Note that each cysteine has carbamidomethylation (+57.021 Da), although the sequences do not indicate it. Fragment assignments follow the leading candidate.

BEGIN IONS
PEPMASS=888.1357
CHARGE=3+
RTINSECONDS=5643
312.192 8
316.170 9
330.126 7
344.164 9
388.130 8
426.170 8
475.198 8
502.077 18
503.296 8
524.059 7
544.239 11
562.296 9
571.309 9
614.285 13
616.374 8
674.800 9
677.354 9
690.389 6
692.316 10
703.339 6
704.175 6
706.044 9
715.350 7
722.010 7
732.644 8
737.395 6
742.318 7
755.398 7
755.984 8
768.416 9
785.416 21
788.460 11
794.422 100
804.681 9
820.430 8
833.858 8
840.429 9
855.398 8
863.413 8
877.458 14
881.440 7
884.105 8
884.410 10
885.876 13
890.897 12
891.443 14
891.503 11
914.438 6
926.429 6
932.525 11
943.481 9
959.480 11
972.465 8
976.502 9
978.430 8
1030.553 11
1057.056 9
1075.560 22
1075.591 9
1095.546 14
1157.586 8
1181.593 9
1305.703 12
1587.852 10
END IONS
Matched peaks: 503.296 y4, 616.374 y5 +L, 1587.852 y14, 794.422 y14++, 863.413 b8, 976.502 b9 +L, 1075.560 b10 +V, 737.395 y13-NH3++, 785.416 y14-H2O++, 891.503 y16-H2O++, 544.239 internal-PPSDF
Shortlist: {"LDDGTTLFLVPPSDFLTDVLQVTR": "60%"}

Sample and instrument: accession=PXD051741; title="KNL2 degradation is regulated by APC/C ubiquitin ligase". The biological material was derived from Arabidopsis thaliana. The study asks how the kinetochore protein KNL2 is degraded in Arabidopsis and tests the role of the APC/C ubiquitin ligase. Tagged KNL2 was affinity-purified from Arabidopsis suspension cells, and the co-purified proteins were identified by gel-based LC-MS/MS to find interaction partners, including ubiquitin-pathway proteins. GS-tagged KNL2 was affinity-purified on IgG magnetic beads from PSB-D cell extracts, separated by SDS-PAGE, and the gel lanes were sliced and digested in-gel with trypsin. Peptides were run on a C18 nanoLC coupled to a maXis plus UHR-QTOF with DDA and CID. Sample conditions: extract: IgG bead affinity purification, in-gel tryptic digest. Peptides were produced with trypsin as the protease. Acquisition was done on maXis.